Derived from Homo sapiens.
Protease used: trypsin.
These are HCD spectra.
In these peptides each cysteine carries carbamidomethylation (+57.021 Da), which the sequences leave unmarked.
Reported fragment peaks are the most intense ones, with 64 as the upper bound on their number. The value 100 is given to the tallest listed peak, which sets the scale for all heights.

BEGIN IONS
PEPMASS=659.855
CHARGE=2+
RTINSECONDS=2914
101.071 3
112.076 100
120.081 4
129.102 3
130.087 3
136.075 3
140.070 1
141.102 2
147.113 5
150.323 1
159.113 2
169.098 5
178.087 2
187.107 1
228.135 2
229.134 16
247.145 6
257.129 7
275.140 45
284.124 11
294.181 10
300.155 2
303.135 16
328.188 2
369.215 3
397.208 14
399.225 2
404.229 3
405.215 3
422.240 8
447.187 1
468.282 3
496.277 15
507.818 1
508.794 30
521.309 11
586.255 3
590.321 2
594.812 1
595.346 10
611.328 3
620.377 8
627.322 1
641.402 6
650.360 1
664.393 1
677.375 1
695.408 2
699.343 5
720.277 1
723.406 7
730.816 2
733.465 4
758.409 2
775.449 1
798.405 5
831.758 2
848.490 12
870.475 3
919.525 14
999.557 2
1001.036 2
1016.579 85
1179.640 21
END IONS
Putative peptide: [+42.0106]-PYPADIVVQFK, near certain, 99%
Modified residues: acetylation on the N-terminus
Bond coverage: 10 of 10
Source protein: Contactin-1 (CNTN1, Q12860)
Residues: 239-249
Protein's organism: Homo sapiens
Order taken from the database: none
Peak annotations: imm. Q = 101.071, a1 = 112.076, imm. F = 120.081, y1-H2O = 129.102, y1-NH3 = 130.087, imm. Y = 136.075, b1 = 140.070, internal PA-CO = 141.102, y1 = 147.113, internal PA = 169.098, internal VQ = 228.135, a2 = 275.140, internal PAD = 284.124, y2 = 294.181, internal ADI = 300.155, b2 = 303.135, internal DIV = 328.188, internal PADI = 397.208, internal ADIV = 399.225, y3-H2O = 404.229, y3-NH3 = 405.215, y3 = 422.240, internal YPAD = 447.187, internal PADIV = 496.277, y9++ = 508.794, y4 = 521.309, b5 = 586.255, y10++ = 590.321, internal PADIVV = 595.346, y5 = 620.377, b6 = 699.343, y6 = 733.465, b7 = 798.405, y7 = 848.490, y8 = 919.525, y9-NH3 = 999.557, y9 = 1016.579, y10 = 1179.640